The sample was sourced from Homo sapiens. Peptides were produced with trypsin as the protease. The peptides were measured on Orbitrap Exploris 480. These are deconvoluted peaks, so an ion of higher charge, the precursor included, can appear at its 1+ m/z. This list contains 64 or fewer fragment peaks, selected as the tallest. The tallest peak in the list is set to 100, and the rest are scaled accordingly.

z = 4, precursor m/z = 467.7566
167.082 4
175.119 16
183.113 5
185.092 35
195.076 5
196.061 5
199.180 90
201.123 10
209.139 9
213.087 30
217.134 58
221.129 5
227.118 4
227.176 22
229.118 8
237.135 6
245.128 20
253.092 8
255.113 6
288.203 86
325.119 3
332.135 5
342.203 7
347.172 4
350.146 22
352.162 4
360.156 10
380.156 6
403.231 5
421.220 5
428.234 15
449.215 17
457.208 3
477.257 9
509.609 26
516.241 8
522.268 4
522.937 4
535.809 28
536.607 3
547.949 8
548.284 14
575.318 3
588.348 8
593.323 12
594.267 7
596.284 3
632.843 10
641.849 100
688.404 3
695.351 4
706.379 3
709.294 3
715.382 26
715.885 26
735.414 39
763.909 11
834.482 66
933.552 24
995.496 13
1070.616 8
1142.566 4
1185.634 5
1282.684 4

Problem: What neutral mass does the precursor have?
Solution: Applying (m/z − 1.00728) × 4 yields 1866.997 Da.

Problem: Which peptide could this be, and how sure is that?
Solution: LLDPFPDHVVFK(cam)DLR (fairly high, 90%)

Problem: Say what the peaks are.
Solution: y1 175.119, int. DP-28 185.092, a2 199.180, int. LD-28 201.123, int. HV-28 209.139, int. DP 213.087, int. PF-28 217.134, b2 227.176, int. LD 229.118, int. HV 237.135, int. PF 245.128, int. DH 253.092, y2 288.203, b3 342.203, int. PDH 350.146, int. DHV 352.162, int. DPF 360.156, y3 403.231, y10^3+ 428.234, int. PDHV 449.215, int. DPFP 457.208, y11^3+ 477.257, y12^3+ 509.609, y8^2+ 535.809, y13^3+ 547.949, int. PDHVV 548.284, y4 588.348, y9^2+ 593.323, int. PFPDH 594.267, y10-18^2+ 632.843, y10^2+ 641.849, int. PDHVVF 695.351, y11-18^2+ 706.379, y11^2+ 715.382, y11^2+ 13C 715.885, y5 735.414, y12^2+ 763.909, y6 834.482, y7 933.552, y8 1070.616, y9 1185.634, y10 1282.684

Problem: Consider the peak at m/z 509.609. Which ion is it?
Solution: m/z 509.609 represents y12^3+, namely the last 12 residues (PFPDHVVFKDLR), charge 3+.

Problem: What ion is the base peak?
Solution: What appears at m/z 641.849 is y10^2+, namely the last 10 residues (PDHVVFKDLR), charge 2+.

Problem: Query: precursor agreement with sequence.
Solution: Taking 467.7571 as the calculated m/z, the error equals -1.0 ppm.